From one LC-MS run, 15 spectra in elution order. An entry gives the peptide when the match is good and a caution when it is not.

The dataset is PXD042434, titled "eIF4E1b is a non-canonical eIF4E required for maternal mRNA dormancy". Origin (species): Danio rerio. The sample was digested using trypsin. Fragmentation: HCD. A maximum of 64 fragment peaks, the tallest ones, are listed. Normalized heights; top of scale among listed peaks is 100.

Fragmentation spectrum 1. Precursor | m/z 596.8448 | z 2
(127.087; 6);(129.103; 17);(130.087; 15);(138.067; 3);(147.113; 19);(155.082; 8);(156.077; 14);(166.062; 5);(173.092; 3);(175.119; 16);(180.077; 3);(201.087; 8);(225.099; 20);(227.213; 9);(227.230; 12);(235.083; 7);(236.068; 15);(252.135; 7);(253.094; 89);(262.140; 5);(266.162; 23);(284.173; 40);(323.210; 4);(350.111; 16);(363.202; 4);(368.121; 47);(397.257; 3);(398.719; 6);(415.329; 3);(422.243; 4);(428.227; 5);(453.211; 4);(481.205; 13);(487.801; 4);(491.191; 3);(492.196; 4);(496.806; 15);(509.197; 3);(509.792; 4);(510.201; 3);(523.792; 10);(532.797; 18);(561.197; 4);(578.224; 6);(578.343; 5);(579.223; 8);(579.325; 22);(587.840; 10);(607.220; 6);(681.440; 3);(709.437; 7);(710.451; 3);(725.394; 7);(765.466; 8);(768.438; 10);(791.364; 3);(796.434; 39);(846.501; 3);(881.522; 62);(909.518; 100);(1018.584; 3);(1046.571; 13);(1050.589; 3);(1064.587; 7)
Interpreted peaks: 147.113: y1 +K | 284.173: y2 +H | 397.257: y3 +I | 765.466: y7 | 496.806: y9^2+ +AR | 201.087: b2 +AE | 428.227: b4 +AR | 725.394: b7 +PSI | 363.202: b7^2+ | 796.434: b8 +A | 398.719: b8^2+ | 909.518: b9 +I | 1046.571: b10 +H | 523.792: b10^2+ | 129.103: y1-H2O | 130.087: y1-NH3 | 266.162: y2-H2O | 487.801: y9-H2O^2+ | 173.092: a2 | 768.438: a8 | 881.522: a9 | 1018.584: a10 | 587.840: parent-H2O^2+
Best match: AEARPSIAIHK
Reliability: fairly high, 90%
PTMs: none
Formula: C52H89N17O15
Precursor neutral mass: 1191.675 Da

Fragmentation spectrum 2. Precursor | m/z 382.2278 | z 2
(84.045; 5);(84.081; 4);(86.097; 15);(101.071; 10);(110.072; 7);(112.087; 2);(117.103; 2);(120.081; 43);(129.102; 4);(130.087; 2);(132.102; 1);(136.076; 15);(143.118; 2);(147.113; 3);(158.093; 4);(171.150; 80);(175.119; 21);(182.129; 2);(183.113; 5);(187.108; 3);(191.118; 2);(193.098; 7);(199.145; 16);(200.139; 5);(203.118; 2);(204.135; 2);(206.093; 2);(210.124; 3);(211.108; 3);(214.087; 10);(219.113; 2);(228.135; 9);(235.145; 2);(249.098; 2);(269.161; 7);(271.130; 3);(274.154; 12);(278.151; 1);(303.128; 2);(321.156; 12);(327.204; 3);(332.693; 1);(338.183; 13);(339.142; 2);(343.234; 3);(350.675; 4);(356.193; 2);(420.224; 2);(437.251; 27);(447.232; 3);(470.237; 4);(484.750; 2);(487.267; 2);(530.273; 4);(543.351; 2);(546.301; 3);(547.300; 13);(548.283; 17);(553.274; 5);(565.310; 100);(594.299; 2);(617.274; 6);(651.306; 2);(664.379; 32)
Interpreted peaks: nothing assigned
Best match: not identified
Precursor neutral mass: 762.441 Da

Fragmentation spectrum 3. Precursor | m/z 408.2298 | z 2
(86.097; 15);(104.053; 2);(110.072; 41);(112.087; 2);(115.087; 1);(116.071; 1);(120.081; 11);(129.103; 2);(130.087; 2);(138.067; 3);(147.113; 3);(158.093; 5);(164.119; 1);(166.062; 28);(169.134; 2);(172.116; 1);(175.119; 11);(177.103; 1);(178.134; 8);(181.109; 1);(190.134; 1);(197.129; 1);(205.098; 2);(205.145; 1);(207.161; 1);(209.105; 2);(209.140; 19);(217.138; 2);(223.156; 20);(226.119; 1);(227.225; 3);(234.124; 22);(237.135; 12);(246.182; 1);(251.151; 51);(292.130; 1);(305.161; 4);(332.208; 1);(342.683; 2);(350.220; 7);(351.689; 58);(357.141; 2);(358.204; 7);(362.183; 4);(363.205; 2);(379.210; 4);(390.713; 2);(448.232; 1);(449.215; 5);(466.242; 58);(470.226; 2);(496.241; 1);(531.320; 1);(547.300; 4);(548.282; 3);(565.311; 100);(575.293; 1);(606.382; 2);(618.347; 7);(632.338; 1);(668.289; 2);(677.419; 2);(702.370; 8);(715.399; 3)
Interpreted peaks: 175.119: y1 +R | 379.210: y3 +GF | 466.242: y4 +S | 565.311: y5 +V | 702.370: y6 +H | 351.689: y6^2+ | 251.151: b2 +LH | 350.220: b3 +V | 158.093: y1-NH3 | 305.161: y2-NH3 | 362.183: y3-NH3 | 448.232: y4-H2O | 449.215: y4-NH3 | 547.300: y5-H2O | 548.282: y5-NH3 | 342.683: y6-H2O^2+ | 332.208: b3-H2O | 223.156: a2 | 177.103: int. GF-CO | 205.098: int. GF | 209.140: int. HV-CO | 237.135: int. HV | 292.130: int. SGF | 86.097: immonium L/I | 110.072: immonium H | 112.087: immonium R-NH3 | 120.081: immonium F
Best match: LHVSGFR
Reliability: fairly high, 95%
PTMs: none
Formula: C37H58N12O9
Precursor neutral mass: 814.445 Da

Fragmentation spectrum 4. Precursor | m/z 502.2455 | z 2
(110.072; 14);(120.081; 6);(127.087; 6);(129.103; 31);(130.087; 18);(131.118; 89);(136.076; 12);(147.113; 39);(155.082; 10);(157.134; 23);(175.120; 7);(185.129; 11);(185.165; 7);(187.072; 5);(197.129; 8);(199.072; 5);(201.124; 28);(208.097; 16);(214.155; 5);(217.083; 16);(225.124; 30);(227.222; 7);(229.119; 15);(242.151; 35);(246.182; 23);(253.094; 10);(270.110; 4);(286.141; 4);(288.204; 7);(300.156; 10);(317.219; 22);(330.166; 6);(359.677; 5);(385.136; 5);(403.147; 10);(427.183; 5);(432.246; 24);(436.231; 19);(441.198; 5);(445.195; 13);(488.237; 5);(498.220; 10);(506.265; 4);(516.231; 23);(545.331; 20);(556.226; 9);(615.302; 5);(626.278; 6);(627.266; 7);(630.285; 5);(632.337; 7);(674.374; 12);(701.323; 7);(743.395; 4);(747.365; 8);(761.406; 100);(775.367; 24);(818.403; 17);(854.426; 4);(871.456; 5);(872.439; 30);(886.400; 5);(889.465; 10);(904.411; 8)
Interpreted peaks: 147.113: y1 +K | 246.182: y2 +V | 506.265: y4 +ME | 359.677: y6^2+ +PD | 775.367: y7 +G | 904.411: y8 +E | 229.119: b2 +VE | 286.141: b3 +G | 498.220: b5 +PD | 129.103: y1-H2O | 130.087: y1-NH3 | 701.323: y6-NH3 | 886.400: y8-H2O | 201.124: a2
Best match: VEGPDMEVK
Reliability: medium, 75%
Lower-ranked matches: VEGPEMDVK (very low, 5%); anything else (very low, 20%)
The fragments do not clearly separate these candidates.
Precursor neutral mass: 1002.476 Da

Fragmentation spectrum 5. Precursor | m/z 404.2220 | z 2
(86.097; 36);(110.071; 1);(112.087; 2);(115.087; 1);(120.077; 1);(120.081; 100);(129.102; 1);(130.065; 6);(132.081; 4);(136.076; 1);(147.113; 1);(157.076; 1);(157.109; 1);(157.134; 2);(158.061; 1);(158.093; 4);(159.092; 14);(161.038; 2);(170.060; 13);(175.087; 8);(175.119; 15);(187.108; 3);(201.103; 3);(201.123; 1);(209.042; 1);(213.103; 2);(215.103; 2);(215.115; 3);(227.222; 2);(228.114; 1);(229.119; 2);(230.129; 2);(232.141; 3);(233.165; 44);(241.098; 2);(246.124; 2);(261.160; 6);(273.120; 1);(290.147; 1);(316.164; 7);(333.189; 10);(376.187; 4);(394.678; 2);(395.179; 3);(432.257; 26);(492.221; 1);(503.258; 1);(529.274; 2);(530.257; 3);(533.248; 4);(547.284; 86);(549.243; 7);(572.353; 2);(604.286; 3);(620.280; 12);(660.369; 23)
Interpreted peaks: 175.119: y1 +R | 432.257: y4 +GSL | 547.284: y5 +D | 660.369: y6 +I | 261.160: b2 +FI | 376.187: b3 +D | 157.109: y1-H2O | 158.093: y1-NH3 | 529.274: y5-H2O | 530.257: y5-NH3 | 233.165: a2 | 201.123: int. SL | 229.119: int. ID | 86.097: immonium L/I | 112.087: immonium R-NH3 | 120.081: immonium F
Best match: FIDGSLR
Reliability: low, 60%
Lower-ranked matches: FLSGLDR (very low, 5%); anything else (very low, 35%)
The fragments do not clearly separate these candidates.
Precursor neutral mass: 806.429 Da

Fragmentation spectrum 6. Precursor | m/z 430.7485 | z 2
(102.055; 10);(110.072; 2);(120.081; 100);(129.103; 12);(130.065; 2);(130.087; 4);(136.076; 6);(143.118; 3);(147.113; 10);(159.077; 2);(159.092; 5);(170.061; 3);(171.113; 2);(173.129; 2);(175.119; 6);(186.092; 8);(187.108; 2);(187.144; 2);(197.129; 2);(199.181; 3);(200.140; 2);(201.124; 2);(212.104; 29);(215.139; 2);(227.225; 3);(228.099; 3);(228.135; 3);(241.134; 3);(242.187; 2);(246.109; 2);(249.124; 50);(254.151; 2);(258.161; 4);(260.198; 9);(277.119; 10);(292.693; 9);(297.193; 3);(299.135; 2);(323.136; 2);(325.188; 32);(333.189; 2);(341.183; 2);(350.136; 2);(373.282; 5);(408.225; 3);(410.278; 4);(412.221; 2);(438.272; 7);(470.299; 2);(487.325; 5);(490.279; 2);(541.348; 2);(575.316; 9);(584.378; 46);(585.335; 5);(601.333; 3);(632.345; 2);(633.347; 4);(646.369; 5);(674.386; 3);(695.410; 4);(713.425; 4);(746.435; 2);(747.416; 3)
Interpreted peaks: 147.113: y1 +K | 260.198: y2 +L | 373.282: y3 +I | 487.325: y4 +N | 584.378: y5 +P | 292.693: y5^2+ | 713.425: y6 +E | 277.119: b2 +FE | 129.103: y1-H2O | 130.087: y1-NH3 | 242.187: y2-H2O | 470.299: y4-NH3 | 695.410: y6-H2O | 249.124: a2 | 200.140: int. NI-CO | 212.104: int. PN | 228.135: int. NI | 325.188: int. PNI | 438.272: int. PNIL | 102.055: immonium E | 120.081: immonium F
Best match: FEPNILK
Reliability: fairly high, 95%
PTMs: none
Formula: C41H65N9O11
Precursor neutral mass: 859.482 Da

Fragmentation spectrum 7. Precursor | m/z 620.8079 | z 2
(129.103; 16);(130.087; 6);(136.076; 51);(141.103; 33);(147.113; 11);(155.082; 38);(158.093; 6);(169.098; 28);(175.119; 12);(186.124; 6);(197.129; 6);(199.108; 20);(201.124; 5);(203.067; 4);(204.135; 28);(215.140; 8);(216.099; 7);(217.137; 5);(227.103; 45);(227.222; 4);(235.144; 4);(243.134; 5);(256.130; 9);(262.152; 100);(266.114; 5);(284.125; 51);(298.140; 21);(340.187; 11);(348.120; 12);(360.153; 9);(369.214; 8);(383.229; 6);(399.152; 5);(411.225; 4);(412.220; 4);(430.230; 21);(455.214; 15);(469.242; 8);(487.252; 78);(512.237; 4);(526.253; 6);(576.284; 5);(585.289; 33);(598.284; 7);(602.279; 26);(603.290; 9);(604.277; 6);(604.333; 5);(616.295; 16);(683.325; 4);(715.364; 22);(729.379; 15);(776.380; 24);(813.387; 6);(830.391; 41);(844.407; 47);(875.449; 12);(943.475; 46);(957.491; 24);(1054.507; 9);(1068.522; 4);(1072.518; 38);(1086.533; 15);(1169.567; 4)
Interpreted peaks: 147.113: y1 +K | 204.135: y2 +G | 430.230: y4 +PE | 487.252: y5 +G | 602.279: y6 +D | 715.364: y7 +I | 830.391: y8 +D | 943.475: y9 +L | 1072.518: y10 +E | 1169.567: y11 +P | 585.289: y11^2+ | 169.098: b2 +AP | 298.140: b3 +E | 411.225: b4 +L | 526.253: b5 +D | 129.103: y1-H2O | 130.087: y1-NH3 | 186.124: y2-H2O | 412.220: y4-H2O | 469.242: y5-H2O | 1054.507: y10-H2O | 576.284: y11-H2O^2+ | 141.103: a2 | 383.229: a4 | 155.082: int. GP | 199.108: int. PE-CO | 215.140: int. EL-CO | 227.103: int. PE | 243.134: int. EL | 266.114: int. GPE-H2O | 284.125: int. GPE | 340.187: int. PEL | 399.152: int. DGPE | 455.214: int. PELD | 683.325: int. PELDID
Best match: APELDIDGPEGK
Reliability: fairly high, 90%
Lower-ranked matches: GPEIDIEGPEGK (very low, 10%)
The fragments do not clearly separate these candidates.
PTMs: none
Formula: C53H85N13O21
Precursor neutral mass: 1239.601 Da

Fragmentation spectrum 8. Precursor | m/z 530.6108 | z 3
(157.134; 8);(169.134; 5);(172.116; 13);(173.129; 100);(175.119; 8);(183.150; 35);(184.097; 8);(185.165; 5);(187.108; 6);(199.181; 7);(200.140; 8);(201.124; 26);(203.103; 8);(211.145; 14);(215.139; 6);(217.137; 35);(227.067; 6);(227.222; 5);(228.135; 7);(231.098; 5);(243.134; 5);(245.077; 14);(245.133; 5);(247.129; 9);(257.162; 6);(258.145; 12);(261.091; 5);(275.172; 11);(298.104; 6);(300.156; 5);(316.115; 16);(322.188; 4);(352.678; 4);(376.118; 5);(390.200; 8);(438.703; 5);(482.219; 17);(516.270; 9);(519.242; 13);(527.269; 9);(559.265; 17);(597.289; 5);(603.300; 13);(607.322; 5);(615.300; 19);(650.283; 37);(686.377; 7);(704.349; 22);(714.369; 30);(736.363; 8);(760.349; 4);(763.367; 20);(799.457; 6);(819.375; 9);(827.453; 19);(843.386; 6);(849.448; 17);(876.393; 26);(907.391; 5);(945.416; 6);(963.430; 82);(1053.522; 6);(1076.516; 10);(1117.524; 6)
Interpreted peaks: 275.172: y2 +QK | 390.200: y3 +D | 519.242: y4 +E | 650.283: y5 +M | 763.367: y6 +I | 615.300: b5 | 714.369: b6 +V | 827.453: b7 +L | 257.162: y2-H2O | 258.145: y2-NH3 | 597.289: b5-H2O | 686.377: a6 | 799.457: a7 | 376.118: int. MED
Best match: KLEEDVLIMEDQK
Reliability: high, 98%
PTMs: none
Formula: C68H116N16O25S
Precursor neutral mass: 1588.811 Da

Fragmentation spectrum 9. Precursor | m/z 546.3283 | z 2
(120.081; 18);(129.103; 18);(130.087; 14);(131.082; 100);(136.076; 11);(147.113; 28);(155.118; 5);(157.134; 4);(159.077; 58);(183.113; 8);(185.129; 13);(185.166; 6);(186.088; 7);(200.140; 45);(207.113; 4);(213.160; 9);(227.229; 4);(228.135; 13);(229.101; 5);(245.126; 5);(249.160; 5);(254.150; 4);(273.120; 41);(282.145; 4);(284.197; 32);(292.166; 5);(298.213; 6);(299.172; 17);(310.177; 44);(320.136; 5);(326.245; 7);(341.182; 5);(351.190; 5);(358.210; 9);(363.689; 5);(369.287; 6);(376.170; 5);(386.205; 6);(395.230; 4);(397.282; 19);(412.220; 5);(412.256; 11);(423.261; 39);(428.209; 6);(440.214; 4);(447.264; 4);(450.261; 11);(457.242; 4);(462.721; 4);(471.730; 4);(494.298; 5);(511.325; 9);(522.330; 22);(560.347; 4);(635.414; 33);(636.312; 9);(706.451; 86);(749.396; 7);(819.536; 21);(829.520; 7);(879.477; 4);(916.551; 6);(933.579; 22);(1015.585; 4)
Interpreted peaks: nothing assigned
Best match: none found
Precursor neutral mass: 1090.642 Da

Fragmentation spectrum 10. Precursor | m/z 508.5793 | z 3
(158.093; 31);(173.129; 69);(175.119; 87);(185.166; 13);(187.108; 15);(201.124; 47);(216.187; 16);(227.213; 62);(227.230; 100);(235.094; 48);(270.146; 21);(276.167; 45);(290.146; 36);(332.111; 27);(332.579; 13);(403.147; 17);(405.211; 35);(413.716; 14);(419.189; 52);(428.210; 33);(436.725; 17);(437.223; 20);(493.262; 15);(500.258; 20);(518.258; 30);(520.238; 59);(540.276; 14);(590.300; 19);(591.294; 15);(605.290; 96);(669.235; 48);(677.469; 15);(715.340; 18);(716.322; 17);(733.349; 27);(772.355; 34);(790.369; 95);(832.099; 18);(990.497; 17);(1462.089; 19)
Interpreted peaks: 175.119: y1 +R | 290.146: y2 +D | 419.189: y3 +E | 518.258: y4 +V | 605.290: y5 +S | 733.349: y6 +Q | 790.369: y7 +G | 158.093: y1-NH3 | 715.340: y6-H2O | 716.322: y6-NH3 | 772.355: y7-H2O | 332.111: b3-H2O | 235.094: a2 | 173.129: int. SL-CO | 187.108: int. SV | 201.124: int. SL
Best match: IC[+45.9877]SLASIGQSVEDR
Reliability: fairly high, 90%
Precursor neutral mass: 1522.716 Da

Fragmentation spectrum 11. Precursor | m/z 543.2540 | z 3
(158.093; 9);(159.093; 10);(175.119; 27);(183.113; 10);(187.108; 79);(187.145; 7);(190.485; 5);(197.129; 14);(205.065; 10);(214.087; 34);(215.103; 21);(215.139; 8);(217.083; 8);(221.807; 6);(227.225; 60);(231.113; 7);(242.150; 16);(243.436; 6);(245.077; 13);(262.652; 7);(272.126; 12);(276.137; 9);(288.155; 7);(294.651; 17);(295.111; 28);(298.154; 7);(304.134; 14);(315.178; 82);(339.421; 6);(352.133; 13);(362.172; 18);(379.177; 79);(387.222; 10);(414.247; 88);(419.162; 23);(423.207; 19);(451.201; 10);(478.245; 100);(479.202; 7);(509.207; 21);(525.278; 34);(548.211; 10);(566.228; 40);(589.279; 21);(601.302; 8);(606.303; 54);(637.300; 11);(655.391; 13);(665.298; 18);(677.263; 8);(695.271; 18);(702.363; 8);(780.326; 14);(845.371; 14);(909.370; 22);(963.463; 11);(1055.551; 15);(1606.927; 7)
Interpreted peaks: nothing assigned
Best match: unassigned
Precursor neutral mass: 1626.740 Da

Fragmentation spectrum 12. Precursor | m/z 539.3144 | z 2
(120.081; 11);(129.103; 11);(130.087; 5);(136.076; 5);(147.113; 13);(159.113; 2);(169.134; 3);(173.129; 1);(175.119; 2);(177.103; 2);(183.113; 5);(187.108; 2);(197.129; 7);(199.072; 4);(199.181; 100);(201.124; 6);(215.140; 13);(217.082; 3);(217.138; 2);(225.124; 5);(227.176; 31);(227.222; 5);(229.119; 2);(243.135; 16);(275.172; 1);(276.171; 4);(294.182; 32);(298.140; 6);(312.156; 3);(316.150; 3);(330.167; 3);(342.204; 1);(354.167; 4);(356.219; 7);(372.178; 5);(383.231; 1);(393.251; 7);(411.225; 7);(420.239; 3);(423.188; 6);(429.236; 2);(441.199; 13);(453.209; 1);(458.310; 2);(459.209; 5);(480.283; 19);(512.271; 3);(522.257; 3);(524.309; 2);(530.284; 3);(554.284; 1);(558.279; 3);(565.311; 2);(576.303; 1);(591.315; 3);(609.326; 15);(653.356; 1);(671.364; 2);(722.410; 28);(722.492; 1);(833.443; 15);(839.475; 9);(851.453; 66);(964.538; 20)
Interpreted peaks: nothing assigned
Best match: unassigned
Precursor neutral mass: 1076.614 Da

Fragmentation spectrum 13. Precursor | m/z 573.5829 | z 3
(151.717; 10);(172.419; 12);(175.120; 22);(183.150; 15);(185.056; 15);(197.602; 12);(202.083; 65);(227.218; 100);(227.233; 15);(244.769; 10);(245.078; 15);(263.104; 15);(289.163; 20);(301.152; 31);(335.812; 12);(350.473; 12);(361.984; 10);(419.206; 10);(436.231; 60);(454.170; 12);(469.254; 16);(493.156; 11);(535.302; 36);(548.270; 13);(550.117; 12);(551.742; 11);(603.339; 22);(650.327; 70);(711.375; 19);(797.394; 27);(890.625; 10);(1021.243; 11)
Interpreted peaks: 175.120: y1 +R | 289.163: y2 +N | 436.231: y3 +F | 535.302: y4 +V | 650.327: y5 +D | 797.394: y6 +F | 202.083: b2 +SN | 301.152: b3 +V | 419.206: y3-NH3 | 185.056: b2-NH3 | 245.078: int. DE | 263.104: int. FD | 493.156: int. FDDD
Best match: SNVFDDDEFDVFNR
Reliability: high, 99%
PTMs: none
Formula: C75H103N19O28
Precursor neutral mass: 1717.727 Da

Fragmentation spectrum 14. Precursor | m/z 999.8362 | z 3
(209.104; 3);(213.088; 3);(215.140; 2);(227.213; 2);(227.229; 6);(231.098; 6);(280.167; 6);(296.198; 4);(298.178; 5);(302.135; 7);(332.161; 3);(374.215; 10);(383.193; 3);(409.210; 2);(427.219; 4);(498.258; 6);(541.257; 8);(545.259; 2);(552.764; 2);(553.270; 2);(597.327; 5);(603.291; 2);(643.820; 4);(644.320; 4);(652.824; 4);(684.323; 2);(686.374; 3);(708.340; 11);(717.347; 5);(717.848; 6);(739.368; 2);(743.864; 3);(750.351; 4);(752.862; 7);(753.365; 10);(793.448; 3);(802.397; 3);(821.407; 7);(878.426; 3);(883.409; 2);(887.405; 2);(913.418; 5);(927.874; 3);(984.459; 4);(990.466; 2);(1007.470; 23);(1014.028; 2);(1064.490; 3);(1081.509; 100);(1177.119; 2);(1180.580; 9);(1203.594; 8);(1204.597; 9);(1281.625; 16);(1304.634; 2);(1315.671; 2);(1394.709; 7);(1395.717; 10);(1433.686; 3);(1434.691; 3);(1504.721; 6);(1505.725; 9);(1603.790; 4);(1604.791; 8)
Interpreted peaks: nothing assigned
Best match: unknown
Precursor neutral mass: 2996.487 Da

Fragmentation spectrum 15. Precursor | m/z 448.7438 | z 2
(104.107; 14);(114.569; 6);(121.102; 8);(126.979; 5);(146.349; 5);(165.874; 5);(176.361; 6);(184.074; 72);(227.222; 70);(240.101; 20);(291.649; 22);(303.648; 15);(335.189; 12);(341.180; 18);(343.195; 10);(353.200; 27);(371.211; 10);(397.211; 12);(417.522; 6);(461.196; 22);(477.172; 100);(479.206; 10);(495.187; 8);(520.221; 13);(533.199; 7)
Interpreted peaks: nothing assigned
Best match: not identified
Precursor neutral mass: 895.473 Da